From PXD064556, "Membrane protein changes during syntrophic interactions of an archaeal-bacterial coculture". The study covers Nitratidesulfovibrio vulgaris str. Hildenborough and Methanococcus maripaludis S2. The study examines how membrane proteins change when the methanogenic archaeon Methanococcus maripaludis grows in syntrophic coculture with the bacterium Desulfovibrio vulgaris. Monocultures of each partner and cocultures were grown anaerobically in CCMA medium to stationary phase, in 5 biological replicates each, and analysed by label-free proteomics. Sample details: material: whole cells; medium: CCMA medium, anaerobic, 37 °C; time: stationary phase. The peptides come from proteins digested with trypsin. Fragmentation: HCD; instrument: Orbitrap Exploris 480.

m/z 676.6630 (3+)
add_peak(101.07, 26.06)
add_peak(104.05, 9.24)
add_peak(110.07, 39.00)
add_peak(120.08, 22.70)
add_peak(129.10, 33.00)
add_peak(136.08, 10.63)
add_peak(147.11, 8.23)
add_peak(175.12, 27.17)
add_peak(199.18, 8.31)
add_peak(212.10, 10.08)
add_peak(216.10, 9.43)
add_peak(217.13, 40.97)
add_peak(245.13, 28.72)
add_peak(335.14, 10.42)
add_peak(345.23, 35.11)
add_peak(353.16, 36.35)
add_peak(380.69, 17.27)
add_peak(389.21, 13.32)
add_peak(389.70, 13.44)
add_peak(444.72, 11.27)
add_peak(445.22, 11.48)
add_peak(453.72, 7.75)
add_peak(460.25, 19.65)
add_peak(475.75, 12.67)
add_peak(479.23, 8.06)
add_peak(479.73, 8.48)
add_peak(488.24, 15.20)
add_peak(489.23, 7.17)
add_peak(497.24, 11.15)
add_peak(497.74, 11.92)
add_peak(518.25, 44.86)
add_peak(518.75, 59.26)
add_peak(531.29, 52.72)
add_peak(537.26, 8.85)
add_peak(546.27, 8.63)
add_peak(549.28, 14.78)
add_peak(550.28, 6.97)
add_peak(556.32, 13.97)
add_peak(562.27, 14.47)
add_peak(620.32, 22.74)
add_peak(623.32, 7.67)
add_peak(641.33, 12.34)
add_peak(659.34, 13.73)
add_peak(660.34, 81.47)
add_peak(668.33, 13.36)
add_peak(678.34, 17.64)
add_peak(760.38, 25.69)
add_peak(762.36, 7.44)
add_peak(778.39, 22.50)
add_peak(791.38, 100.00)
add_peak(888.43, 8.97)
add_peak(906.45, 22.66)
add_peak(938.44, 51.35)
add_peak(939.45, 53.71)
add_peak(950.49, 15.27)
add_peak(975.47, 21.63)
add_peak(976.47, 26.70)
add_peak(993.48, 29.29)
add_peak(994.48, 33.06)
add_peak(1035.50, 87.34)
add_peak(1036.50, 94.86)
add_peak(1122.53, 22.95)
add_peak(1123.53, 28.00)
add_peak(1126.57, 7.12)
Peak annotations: {"y1+ +R": 175.12, "y3+ +AV": 345.23, "y4+ +D": 460.25, "y5+ +A": 531.29, "y6+ +E": 660.34, "y7+ +M": 791.38, "y8+ +F": 938.44, "y9+ +P": 1035.50, "y9++": 518.25, "y10+ +S": 1122.53, "b2+ +SQ": 216.10, "b3+ +H": 353.16, "b5+ +PV": 549.28, "b6+ +A": 620.32, "b8+ +GT": 778.39, "b8++": 389.70, "b9+ +Q": 906.45, "b9++": 453.72, "b10+ +S": 993.48, "b10++": 497.24, "b3-H2O+": 335.14, "b8-H2O+": 760.38, "b8-H2O++": 380.69, "b9-H2O+": 888.43, "b9-H2O++": 444.72, "b10-H2O+": 975.47, "b10-H2O++": 488.24, "b11-NH3++": 537.26, "int(PF-CO)": 217.13, "int(PF)": 245.13, "immonium Q": 101.07, "immonium M": 104.05, "immonium H": 110.07, "immonium F": 120.08, "b9-H2O++ 13C": 445.22, "b10++ 13C": 497.74, "y8+ 13C": 939.45, "b10-H2O+ 13C": 976.47, "b10+ 13C": 994.48, "y9+ 13C": 1036.50, "y10+ 13C": 1123.53}
Assignment: SQHPVAGTQSPFMEADAVR [secure]
PTMs: none
Formula: C86H134N26O29S
Precursor error: +6.9 ppm
Cleavages seen: 14 of 18
Order not fixed by the main ion series: S1-Q2, P4-V5, G7-T8, A17-V18